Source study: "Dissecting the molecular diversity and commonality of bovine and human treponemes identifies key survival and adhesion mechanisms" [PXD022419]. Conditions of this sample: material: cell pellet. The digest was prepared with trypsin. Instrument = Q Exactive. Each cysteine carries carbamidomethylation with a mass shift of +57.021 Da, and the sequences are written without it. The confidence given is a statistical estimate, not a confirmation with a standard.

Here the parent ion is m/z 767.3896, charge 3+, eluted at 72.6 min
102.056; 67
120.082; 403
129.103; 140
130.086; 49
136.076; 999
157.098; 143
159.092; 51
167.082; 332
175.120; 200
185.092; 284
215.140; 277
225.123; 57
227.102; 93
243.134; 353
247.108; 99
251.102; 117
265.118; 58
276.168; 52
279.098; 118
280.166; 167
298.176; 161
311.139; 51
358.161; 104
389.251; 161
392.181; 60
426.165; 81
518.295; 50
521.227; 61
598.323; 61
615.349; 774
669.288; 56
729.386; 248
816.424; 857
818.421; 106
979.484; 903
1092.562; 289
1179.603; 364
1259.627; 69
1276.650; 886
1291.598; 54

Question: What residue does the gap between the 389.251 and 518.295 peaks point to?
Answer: Here the gap is 129.044, a match for glutamate (E) with its residue mass of 129.043.

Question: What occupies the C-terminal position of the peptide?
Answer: The residue is arginine (R).

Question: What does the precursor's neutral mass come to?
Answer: 2299.147 Da [(m/z − 1.00728) × 3].

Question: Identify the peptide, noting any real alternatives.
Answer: IEIDYFSGVPSLYSNPELTR
Reliability: 99%
Other possibilities: n/a

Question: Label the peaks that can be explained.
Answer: 175.120 -> y1, 276.168 -> y2, 389.251 -> y3, 518.295 -> y4, 615.349 -> y5, 729.386 -> y6, 816.424 -> y7, 979.484 -> y8, 1092.562 -> y9, 1179.603 -> y10, 1276.650 -> y11, 243.134 -> b2, 598.323 -> y5-NH3, 1259.627 -> y11-NH3, 225.123 -> b2-H2O, 215.140 -> a2, 129.103 -> GV-CO internal, 157.098 -> GV internal, 167.082 -> PS-H2O internal, 185.092 -> PS internal, 227.102 -> PE internal, 251.102 -> YS internal, 279.098 -> DY internal, 280.166 -> PSL-H2O internal, 298.176 -> PSL internal, 311.139 -> YF internal, 358.161 -> EID internal, 392.181 -> IDY internal, 426.165 -> DYF internal, 521.227 -> EIDY internal, 102.056 -> imm. E, 120.082 -> imm. F, 136.076 -> imm. Y